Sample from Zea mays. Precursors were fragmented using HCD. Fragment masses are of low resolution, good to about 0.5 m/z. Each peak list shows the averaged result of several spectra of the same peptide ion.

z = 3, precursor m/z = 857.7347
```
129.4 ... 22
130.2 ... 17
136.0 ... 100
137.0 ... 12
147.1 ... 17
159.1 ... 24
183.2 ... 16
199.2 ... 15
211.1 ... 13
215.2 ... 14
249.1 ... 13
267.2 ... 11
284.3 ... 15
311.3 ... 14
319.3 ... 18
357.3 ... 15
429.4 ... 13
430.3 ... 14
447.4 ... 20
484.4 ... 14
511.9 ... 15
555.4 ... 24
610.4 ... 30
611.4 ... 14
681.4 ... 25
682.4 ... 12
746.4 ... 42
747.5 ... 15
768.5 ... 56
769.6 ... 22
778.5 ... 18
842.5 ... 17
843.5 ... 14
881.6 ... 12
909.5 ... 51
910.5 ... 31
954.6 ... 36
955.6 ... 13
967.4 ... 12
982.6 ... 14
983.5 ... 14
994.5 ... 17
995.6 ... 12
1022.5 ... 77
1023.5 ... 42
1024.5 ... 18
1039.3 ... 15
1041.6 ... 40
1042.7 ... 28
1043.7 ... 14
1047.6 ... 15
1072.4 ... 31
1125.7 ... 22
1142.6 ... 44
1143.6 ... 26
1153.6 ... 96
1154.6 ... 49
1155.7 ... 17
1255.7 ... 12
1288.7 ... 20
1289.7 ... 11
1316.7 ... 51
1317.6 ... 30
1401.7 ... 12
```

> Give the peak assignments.
147.1 [y(1)], 159.1 [immonium W], 319.3 [y(3)], 429.4 [y(4)-H2O], 430.3 [y(4)-NH3], 447.4 [y(4)], 511.9 [b(8)++], 610.4 [y(5)], 611.4 [y(5) iso1], 681.4 [y(6)], 682.4 [y(6) iso1], 746.4 [b(6)], 747.5 [b(6) iso1], 768.5 [y(7)], 769.6 [y(7) iso1], 909.5 [b(7)], 910.5 [b(7) iso1], 954.6 [y(8)], 955.6 [y(8) iso1], 994.5 [a(8)], 1022.5 [b(8)], 1023.5 [b(8) iso1], 1041.6 [y(9)], 1042.7 [y(9) iso1], 1125.7 [y(10)-NH3 or a(9)], 1142.6 [y(10) or y(19)++], 1153.6 [b(9)], 1154.6 [b(9) iso1], 1255.7 [y(11)], 1316.7 [b(10)], 1317.6 [b(10) iso1], 1401.7 [y(12)-NH3 or a(11)]

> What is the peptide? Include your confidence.
RMDLDDYLMYITSWSAYQTAK (99%)

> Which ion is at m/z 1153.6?
The annotation at m/z 1153.6 is b(9), which stands for the first 9 residues (RMDLDDYLM), charge 1+.